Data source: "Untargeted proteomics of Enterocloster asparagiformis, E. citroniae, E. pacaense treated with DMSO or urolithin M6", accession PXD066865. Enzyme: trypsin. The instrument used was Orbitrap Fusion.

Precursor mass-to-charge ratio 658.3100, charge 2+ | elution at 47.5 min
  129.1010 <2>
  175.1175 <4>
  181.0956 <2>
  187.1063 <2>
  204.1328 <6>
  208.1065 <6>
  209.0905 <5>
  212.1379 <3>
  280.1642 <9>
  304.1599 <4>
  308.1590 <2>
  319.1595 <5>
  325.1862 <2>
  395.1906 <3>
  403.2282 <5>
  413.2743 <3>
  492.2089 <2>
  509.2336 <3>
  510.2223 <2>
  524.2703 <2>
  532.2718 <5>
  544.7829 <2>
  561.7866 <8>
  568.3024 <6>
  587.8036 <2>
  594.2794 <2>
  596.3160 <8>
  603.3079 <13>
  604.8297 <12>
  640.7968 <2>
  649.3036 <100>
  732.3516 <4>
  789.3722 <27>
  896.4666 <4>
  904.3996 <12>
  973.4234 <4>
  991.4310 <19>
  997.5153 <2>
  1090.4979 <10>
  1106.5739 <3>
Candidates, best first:
1. QPVSDGEAEVER: 0.99
Error: +0.2 ppm
Share of listed intensity explained: 74%
Backbone bonds with an ion: 11 of 11
Observed mass: 1314.605 Da
Residues whose order the peaks leave open: none
Fragment ions:
175.1175  y1
304.1599  y2
403.2282  y3
532.2718  y4
603.3079  y5
732.3516  y6
789.3722  y7
395.1906  y7^2
904.3996  y8
991.4310  y9
1090.4979  y10
594.2794  y11^2
325.1862  b3
973.4234  y9-H2O
208.1065  b2-H2O
209.0905  b2-NH3
308.1590  b3-NH3
509.2336  b5-H2O
510.2223  b5-NH3
649.3036  precursor-H2O^2
187.1063  int. VS